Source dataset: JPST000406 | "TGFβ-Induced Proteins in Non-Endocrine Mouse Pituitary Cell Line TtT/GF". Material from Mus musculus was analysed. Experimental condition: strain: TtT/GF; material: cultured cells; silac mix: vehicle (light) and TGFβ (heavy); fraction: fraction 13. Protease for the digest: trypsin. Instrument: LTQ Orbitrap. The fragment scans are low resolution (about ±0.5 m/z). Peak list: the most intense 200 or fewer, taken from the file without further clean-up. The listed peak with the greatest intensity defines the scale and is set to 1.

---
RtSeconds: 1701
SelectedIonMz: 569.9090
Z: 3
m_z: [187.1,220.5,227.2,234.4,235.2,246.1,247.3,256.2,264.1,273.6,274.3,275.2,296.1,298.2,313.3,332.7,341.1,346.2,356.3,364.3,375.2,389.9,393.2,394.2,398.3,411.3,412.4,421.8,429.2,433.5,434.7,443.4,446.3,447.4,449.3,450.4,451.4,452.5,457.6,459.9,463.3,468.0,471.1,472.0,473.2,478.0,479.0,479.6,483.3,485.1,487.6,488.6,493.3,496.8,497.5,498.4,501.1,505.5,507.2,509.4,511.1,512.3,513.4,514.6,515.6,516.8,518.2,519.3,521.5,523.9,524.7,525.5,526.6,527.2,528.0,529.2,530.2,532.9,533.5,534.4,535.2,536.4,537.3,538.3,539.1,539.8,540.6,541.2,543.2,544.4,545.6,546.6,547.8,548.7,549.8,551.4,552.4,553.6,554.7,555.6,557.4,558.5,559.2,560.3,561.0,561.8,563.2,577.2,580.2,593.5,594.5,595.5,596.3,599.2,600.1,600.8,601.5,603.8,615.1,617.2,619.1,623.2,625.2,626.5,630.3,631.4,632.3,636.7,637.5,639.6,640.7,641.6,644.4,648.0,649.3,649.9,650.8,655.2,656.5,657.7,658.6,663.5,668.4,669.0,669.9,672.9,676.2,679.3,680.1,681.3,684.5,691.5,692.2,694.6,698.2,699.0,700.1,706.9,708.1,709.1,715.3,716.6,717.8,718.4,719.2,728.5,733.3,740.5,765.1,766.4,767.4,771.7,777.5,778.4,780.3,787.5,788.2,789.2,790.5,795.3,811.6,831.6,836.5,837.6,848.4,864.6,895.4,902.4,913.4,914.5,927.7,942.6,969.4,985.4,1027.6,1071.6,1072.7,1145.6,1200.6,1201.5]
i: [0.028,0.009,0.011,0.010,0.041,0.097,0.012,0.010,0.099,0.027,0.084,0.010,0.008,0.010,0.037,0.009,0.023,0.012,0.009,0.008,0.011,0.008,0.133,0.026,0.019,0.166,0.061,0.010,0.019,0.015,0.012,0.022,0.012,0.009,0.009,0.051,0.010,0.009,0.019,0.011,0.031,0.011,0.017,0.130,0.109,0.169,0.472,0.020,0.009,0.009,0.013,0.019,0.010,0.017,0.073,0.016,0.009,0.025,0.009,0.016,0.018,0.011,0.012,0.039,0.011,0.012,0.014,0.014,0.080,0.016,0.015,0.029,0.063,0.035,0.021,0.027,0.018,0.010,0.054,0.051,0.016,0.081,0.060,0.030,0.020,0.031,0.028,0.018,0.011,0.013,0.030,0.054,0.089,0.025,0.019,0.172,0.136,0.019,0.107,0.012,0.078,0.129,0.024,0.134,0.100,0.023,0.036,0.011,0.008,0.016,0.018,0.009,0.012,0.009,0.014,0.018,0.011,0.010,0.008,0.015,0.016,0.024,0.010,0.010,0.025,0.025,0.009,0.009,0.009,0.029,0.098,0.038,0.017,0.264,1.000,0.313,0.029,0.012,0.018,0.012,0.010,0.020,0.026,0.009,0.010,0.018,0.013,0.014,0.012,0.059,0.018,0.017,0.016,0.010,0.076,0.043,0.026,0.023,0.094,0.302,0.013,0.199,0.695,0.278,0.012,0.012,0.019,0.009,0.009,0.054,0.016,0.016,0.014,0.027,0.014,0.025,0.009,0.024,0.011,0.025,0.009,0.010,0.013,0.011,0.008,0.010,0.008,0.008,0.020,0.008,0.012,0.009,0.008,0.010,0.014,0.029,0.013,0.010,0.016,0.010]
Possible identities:
- SWHPEEFNC(cam)AHC(cam)K(+6) | 0.99
Modifications: carbamidomethylation on C9, carbamidomethylation on C12 and a heavy SILAC label on K13 | Formula: C67[13C]6H100N22O22S2 | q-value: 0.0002 | Protein match: PDZ and LIM domain protein 5 (Pdlim5, Q8CI51)
Fragment ions: y2 313.3, y3 450.4, y4 521.5, y5 681.3, y6 795.3, y7++ 472.0, y8 1071.6, y8++ 536.4, y10++ 649.3, y11++ 717.8, y11+++ 479.0, b2 274.3, b3 411.3, b6 766.4, b7 913.4, y11-H2O++ 709.1, b3-H2O 393.2, a2 246.1, b3-H2O isotope 394.2, b3 isotope 412.4, y3 isotope 451.4, b6 isotope 767.4, b7 isotope 914.5, y8 isotope 1072.7